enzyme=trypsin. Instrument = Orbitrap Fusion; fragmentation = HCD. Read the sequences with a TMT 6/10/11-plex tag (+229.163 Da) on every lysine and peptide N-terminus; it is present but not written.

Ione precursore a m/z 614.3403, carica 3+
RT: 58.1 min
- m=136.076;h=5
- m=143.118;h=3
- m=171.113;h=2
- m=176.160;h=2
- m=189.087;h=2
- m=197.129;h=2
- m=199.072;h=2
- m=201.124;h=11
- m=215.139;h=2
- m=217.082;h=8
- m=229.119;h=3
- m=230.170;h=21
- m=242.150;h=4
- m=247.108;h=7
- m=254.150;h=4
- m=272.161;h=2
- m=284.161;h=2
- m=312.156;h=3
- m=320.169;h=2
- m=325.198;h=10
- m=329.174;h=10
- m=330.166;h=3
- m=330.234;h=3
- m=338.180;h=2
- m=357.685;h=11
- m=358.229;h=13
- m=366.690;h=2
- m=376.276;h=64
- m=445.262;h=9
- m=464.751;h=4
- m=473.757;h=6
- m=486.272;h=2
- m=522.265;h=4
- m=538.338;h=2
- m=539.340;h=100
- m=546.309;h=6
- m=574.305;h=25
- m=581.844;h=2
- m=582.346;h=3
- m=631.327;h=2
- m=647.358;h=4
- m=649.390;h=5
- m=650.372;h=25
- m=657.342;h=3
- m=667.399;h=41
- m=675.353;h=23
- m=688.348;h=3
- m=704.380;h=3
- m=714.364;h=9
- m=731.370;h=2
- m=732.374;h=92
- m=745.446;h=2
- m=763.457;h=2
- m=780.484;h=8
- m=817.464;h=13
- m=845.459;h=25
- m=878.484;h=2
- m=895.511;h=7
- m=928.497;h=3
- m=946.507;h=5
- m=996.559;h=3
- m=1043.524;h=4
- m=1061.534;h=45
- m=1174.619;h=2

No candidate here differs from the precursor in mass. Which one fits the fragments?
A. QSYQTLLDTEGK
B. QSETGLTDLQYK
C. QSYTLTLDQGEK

Best fit: B
The b and y ion matches total 3 for A, 15 for B and 3 for C.

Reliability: 0.99
Peak identities: 376.276 = y1, 539.340 = y2, 667.399 = y3, 780.484 = y4, 895.511 = y5, 996.559 = y6, 358.229 = b1, 445.262 = b2, 574.305 = b3, 675.353 = b4, 732.374 = b5, 845.459 = b6, 946.507 = b7, 1061.534 = b8, 1174.619 = b9, 649.390 = y3-H2O, 650.372 = y3-NH3, 763.457 = y4-NH3, 878.484 = y5-NH3, 657.342 = b4-H2O, 714.364 = b5-H2O, 928.497 = b7-H2O, 1043.524 = b8-H2O, 330.234 = a1, 546.309 = a3, 647.358 = a4, 704.380 = a5, 817.464 = a6, 143.118 = internal-GL-CO, 171.113 = internal-GL, 189.087 = internal-SE-CO, 197.129 = internal-LT-H2O, 199.072 = internal-SE-H2O, 201.124 = internal-DL-CO, 215.139 = internal-LT, 217.082 = internal-SE, 229.119 = internal-DL, 242.150 = internal-LQ, 254.150 = internal-TGL-H2O, 272.161 = internal-TGL, 312.156 = internal-LTD-H2O, 330.166 = internal-LTD, 136.076 = imm Y, 230.170 = intact tag